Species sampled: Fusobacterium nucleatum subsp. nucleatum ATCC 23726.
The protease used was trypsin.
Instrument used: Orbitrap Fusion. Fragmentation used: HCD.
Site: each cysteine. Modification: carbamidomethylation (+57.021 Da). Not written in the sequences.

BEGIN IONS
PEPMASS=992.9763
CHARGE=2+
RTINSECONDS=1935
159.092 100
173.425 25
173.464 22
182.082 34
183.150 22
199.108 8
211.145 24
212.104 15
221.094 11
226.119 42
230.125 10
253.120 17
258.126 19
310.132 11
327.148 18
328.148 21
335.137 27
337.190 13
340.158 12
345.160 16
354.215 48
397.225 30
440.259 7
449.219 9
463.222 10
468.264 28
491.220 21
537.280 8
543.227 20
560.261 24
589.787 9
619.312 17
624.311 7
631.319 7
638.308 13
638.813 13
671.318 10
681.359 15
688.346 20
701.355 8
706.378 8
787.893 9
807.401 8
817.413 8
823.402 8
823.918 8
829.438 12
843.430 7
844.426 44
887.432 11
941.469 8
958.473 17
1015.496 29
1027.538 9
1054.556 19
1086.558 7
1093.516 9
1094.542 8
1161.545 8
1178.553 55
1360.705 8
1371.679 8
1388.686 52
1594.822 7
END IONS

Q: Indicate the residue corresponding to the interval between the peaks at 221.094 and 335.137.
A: The residue mass of asparagine (N) is 114.043, which matches the gap of 114.043.

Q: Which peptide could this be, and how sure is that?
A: YGNPQKPTEYPLWASAY, 99%

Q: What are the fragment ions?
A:
159.09  immonium W
182.08  y1
221.09  b2
253.12  y2
327.15  int(WAS-H2O)
335.14  b3
340.16  y3
345.16  int(WAS)
354.22  int(PQK)
397.23  int(PLW)
468.26  int(PLWA)
491.22  int(PTEY)
543.23  b5-NH3
560.26  b5
589.79  b10++
638.31  b11++
638.81  b11++ M+1
671.32  b6-NH3
681.36  int(PQKPTE)
688.35  b6
701.36  int(PTEYPL)
787.89  b13++
807.40  y7
817.41  y14-NH3++
823.40  b14++
1015.50  b9
1161.55  b10-NH3
1178.55  b10
1360.71  a12
1371.68  b12-NH3
1388.69  b12